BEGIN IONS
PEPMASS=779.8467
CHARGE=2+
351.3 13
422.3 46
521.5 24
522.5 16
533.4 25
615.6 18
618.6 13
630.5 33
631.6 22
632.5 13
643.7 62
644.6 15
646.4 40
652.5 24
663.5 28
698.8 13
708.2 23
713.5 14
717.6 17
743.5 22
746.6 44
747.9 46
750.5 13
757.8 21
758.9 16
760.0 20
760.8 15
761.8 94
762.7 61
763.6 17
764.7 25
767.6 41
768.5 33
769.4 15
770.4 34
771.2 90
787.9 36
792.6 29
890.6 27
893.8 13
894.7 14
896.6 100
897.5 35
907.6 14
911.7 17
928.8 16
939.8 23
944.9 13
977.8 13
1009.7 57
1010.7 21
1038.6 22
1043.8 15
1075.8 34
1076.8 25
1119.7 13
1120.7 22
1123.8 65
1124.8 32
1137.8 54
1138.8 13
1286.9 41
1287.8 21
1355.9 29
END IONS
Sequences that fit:
- SGQYNLDEMVAM[+15.9949]GK (prob. 98%)
Modifications: oxidation on M12 | Calculated monoisotopic mass: 1557.6803 Da | Matched intensity: 47% | Species: Selaginella moellendorffii | Observed mass: 1557.679 Da
Peak identities: y8+ 896.6 | parent-H2O++ 771.2 | y10+ 1123.8 | y9+ 1009.7 | b10+ 1137.8 | y4+ 422.3 | y11+ 1286.9 | b6-NH3+ 646.4 | y8+ isotope 897.5 | y10+ isotope 1124.8 | b12+ 1355.9 | b6+ 663.5 | b8-NH3+ 890.6 | b5-NH3+ 533.4 | y5+ 521.5 | y6+ 652.5 | y12++ 708.2 | b9+ 1038.6 | b10-NH3+ 1120.7 | y9+ isotope 1010.7 | y11+ isotope 1287.8 | b8+ 907.6 | b10+ isotope 1138.8 | b10-H2O+ 1119.7 | y3+ 351.3

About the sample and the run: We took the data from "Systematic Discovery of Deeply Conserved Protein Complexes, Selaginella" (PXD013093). In terms of species, the sample is from Selaginella moellendorffii. Digestion was done with trypsin. Spectrometer: Orbitrap Fusion Lumos. The fragment scans are low resolution (about ±0.5 m/z).